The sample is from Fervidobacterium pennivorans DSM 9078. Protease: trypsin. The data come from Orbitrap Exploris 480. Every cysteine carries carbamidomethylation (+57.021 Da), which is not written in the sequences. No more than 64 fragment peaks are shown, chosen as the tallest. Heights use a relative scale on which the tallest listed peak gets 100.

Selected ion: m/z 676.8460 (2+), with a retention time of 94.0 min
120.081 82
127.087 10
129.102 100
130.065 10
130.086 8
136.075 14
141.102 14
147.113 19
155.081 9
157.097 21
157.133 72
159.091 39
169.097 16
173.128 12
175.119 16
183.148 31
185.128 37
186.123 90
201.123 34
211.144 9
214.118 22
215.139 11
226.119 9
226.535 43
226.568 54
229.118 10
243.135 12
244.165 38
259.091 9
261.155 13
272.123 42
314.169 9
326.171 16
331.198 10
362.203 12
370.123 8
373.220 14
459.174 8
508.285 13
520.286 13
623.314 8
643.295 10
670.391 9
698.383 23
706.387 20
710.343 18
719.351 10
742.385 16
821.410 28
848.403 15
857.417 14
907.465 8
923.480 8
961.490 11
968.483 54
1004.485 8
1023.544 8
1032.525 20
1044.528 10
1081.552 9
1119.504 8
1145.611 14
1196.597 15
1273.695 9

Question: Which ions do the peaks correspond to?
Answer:
mz,ion
175.119,y1 +R
373.220,y3 +PT
520.286,y4 +F
706.387,y6 +SV
821.410,y7 +D
968.483,y8 +F
1081.552,y9 +I
1196.597,y10 +D
157.097,b2 +GV
272.123,b3 +D
129.102,a2
120.081,immonium F

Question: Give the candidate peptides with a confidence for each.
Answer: GVDIFDSVFPTR (confidence 0.99)

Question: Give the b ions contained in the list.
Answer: b2 and b3.

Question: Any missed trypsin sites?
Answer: None present.

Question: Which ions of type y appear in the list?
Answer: y1, y3, y4, y6, y7, y8, y9 and y10.

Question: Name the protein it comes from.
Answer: Queuine tRNA-ribosyltransferase (tgt, H9UDC0), residues 261 to 272.